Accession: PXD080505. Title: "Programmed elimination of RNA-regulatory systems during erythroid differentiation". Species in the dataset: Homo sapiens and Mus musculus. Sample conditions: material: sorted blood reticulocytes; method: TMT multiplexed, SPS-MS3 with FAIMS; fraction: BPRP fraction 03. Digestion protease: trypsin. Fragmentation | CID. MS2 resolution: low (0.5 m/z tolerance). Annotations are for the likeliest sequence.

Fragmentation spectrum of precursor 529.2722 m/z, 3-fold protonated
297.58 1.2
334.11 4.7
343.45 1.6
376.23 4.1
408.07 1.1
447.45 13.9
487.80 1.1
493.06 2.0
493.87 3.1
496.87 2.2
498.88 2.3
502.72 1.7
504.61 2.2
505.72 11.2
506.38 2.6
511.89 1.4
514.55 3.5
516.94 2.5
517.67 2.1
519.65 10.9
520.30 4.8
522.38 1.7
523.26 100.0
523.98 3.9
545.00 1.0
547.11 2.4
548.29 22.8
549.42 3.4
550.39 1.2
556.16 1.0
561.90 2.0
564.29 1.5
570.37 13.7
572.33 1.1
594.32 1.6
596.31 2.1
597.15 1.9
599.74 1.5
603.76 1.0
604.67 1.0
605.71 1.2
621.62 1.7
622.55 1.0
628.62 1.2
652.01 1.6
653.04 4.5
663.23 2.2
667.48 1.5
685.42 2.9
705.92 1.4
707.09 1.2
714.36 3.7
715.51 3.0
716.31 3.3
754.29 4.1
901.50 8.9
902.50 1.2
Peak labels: 376.23 [y1], 447.45 [y2], 548.29 [y3], 685.42 [y4], 496.87 [y6 2+], 754.29 [b4], 901.50 [b5], 519.65 [b6 2+], 570.37 [b7 2+ or y7 2+], 523.26 [precursor-H2O 3+], 549.42 [y3 iso1], 902.50 [b5 iso1]
Best candidate: (+229.16)-C(+57.02)GFC(+57.02)FHTAK(+229.16) [99%]
Modified residues: a TMT 6/10/11-plex tag on the N-terminus, carbamidomethylation on C1, carbamidomethylation on C4 and a TMT 6/10/11-plex tag on K9; Calculated mass: 1584.7947 Da; Precursor mass error: +0.1 ppm; Cleavages seen: 6 of 8; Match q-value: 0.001; Residues whose order the peaks leave open: C1-F3